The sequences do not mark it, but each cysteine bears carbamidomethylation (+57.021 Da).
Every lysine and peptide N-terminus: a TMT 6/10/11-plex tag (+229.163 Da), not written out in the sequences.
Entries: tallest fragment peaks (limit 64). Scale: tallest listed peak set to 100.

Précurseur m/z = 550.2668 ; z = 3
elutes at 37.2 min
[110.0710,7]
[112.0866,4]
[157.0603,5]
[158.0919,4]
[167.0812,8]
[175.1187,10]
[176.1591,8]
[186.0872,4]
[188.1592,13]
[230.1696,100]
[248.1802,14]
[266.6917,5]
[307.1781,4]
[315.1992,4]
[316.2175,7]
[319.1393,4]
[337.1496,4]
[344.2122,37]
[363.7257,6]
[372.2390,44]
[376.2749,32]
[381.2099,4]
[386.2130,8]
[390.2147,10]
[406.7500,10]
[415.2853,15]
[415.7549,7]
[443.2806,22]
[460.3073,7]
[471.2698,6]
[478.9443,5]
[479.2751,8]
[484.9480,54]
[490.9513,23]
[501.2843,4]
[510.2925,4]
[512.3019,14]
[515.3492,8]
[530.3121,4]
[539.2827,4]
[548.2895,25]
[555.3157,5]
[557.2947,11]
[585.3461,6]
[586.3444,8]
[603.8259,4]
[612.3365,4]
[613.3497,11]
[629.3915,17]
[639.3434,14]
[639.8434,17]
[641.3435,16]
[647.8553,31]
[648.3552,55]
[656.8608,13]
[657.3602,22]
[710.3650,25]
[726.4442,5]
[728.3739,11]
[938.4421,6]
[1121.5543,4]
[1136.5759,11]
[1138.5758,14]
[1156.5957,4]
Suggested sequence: NVS[Phospho]ES[Phospho]PNRK [0.99]
Modifications: phosphorylation on S3 and phosphorylation on S5 | Chemical formula: C57[13C]8H113N17[15N]2O26P2 | Calculated mass: 1647.7788 Da | Precursor error: -0.2 ppm | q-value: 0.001 | Source protein: Peptidyl-prolyl cis-trans isomerase G (PPIG, Q13427) | Location: 411-419 | Organism: Homo sapiens | Order not fixed by the main ion series: S3-S5, P6-N7
Explained peaks: [(230.1696, "tag ion"), (372.2390, "y4 2+"), (344.2122, "b1"), (376.2749, "y1"), (443.2806, "b2"), (629.3915, "y3-NH3"), (641.3435, "b4-H3PO4"), (415.2853, "a2"), (512.3019, "b3-H3PO4"), (406.7500, "y5-H3PO4 2+"), (515.3492, "y2-NH3"), (316.2175, "a1"), (363.7257, "y4-NH3 2+"), (471.2698, "y6-H3PO4 2+"), (266.6917, "y2 2+"), (726.4442, "y4-NH3"), (315.1992, "y3-NH3 2+"), (112.0866, "R-NH3 immonium")]

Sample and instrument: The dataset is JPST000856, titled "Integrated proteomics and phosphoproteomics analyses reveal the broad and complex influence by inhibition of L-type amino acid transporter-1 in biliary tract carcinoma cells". Source species: Homo sapiens. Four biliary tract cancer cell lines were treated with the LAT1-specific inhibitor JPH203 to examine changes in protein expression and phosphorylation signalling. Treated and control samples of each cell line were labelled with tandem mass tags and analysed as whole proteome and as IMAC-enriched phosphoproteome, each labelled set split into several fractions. Conditions of this sample: strain: KKU-100; material: biliary tract cancer cells; extract: IMAC phosphopeptide enrichment. The peptides result from digestion with trypsin. The data come from Q Exactive.